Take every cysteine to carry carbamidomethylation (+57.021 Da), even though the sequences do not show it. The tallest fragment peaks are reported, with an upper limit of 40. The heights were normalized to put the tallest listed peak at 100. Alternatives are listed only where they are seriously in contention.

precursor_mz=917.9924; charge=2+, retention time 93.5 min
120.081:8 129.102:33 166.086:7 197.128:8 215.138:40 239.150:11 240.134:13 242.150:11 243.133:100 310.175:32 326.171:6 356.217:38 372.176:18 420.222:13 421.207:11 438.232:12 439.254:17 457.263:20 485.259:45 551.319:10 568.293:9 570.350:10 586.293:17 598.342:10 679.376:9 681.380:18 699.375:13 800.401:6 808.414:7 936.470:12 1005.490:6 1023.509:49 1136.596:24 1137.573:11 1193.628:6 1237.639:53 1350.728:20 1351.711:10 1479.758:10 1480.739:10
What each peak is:
ion	m/z
b2	243.133
y10	1237.639
y8	1023.509
b4	485.259
a2	215.138
b3	356.217
y2	310.175
y9	1136.596
y11	1350.728
a4	457.263
b6-H2O	681.380
int ELE	372.176
y3-H2O	420.222
y3	438.232
y7	936.470
y3-NH3	421.207
int QI	242.150
y4	551.319
y12	1479.758
b5	598.342
a5	570.350
y5	679.376
y6	808.414
y8-H2O	1005.490
Candidate sequences:
1) LELEITLSQEQIQKY (near certain, 99%)
Modified residues: none
Mass error: -1.2 ppm
Explained intensity: 76%
Cleavages seen: 12 of 14
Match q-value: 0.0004
From protein: Reticulon-1 (RTN1, Q16799)
Location: 661-675
Precursor neutral mass: 1833.970 Da
Stretches of unproven order: L1-E2, K14-Y15

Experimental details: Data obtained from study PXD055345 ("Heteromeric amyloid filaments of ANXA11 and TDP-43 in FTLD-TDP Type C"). The sample derives from Homo sapiens. The sample: material: prefrontal cortex, sarkosyl-insoluble filament extract; clinical group: FTLD-TDP type C; extract: sarkosyl-insoluble, chymotrypsin digest; fraction: 5. Proteins were digested with chymotrypsin. MS instrument: Q Exactive Plus | fragmentation: HCD.